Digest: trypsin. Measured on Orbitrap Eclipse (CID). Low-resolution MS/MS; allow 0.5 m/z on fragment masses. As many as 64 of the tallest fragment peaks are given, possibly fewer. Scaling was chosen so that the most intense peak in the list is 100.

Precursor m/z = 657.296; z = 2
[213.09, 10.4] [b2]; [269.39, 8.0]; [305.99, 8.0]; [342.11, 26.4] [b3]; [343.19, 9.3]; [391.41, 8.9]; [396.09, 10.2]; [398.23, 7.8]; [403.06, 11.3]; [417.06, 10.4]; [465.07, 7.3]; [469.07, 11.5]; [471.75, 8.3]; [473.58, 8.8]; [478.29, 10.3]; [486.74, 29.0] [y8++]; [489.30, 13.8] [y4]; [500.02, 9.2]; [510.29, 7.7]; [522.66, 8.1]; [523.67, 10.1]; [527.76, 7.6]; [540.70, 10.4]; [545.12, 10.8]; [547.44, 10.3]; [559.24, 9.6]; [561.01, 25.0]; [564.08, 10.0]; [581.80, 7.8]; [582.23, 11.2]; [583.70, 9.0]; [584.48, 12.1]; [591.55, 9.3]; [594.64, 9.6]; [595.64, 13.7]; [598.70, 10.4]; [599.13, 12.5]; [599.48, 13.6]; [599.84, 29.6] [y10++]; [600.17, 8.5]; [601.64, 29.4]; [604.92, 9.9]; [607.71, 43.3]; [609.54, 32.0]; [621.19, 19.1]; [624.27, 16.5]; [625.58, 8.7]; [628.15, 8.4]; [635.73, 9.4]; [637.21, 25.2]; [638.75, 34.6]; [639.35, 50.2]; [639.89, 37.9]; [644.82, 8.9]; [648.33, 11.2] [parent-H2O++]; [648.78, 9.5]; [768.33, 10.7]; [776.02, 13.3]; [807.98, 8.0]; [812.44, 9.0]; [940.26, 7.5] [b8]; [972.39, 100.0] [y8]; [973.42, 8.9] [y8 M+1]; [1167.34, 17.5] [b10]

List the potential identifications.
DPEPEQEDQVK (99%)

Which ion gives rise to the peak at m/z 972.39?
The annotation at m/z 972.39 is y8, which stands for the last 8 residues (PEQEDQVK), charge 1+.

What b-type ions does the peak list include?
b2, b3, b8 and b10.